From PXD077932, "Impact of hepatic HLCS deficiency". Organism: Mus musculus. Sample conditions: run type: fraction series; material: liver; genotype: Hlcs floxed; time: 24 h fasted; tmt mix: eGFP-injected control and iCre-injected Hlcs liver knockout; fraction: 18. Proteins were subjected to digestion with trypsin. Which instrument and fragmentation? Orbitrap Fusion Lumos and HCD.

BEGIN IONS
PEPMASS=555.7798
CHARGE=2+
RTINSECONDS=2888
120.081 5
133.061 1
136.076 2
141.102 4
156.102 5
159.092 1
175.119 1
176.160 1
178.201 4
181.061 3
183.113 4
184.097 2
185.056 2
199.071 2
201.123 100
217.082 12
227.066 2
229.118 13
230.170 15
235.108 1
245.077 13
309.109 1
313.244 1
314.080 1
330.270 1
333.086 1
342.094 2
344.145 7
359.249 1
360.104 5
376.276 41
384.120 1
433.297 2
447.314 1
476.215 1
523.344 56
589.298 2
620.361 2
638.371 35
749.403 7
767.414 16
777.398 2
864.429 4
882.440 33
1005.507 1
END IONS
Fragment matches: 376.28 (y1 +K(tmt)), 523.34 (y2 +F), 638.37 (y3 +D), 767.41 (y4 +E), 882.44 (y5 +D), 229.12 (b2 +DI), 344.15 (b3 +D), 359.25 (y1-NH3), 620.36 (y3-H2O), 749.40 (y4-H2O), 864.43 (y5-H2O), 201.12 (a2), 217.08 (int(DE-CO)), 227.07 (int(DE-H2O)), 245.08 (int(DE)), 342.09 (int(DED-H2O)), 360.10 (int(DED)), 120.08 (imm. F), 230.17 (tag ion)
Peptide call: DIDEDFK(tmt)
Confidence: 99%
Mods: a TMT 6/10/11-plex tag on K7
Formula: C46[13C]4H76N9[15N]O18
Monoisotopic mass: 1109.5444 Da
Error: +0.6 ppm
Measured neutral mass: 1109.545 Da